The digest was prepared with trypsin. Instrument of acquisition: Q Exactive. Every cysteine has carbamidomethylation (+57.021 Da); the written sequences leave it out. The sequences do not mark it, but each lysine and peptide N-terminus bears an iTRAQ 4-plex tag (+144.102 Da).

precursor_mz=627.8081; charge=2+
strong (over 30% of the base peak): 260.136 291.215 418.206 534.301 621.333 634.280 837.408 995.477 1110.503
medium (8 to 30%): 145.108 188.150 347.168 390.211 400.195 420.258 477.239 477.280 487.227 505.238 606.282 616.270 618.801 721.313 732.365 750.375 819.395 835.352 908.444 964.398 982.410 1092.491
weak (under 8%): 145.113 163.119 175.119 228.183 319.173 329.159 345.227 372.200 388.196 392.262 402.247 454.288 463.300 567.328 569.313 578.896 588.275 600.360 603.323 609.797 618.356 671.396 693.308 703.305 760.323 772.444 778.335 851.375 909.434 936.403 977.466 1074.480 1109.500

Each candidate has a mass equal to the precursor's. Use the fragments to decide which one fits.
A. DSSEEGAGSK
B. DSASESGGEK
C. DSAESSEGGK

B.

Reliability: very high, 99%
Ions assigned:
m/z 145.11: intact tag
m/z 260.14: b1
m/z 291.22: y1
m/z 319.17: a2
m/z 329.16: b2-18
m/z 347.17: b2
m/z 390.21: a3
m/z 400.20: b3-18
m/z 402.25: y2-18
m/z 418.21: b3
m/z 420.26: y2
m/z 477.28: y3
m/z 487.23: b4-18
m/z 505.24: b4
m/z 534.30: y4
m/z 603.32: y5-18
m/z 606.28: a5
m/z 616.27: b5-18
m/z 618.80: p-18^2
m/z 621.33: y5
m/z 634.28: b5
m/z 703.31: b6-18
m/z 721.31: b6
m/z 732.37: y6-18
m/z 750.38: y6
m/z 760.32: b7-18
m/z 778.34: b7
m/z 819.40: y7-18
m/z 835.35: b8
m/z 837.41: y7
m/z 908.44: y8
m/z 936.40: a9
m/z 964.40: b9
m/z 977.47: y9-18
m/z 995.48: y9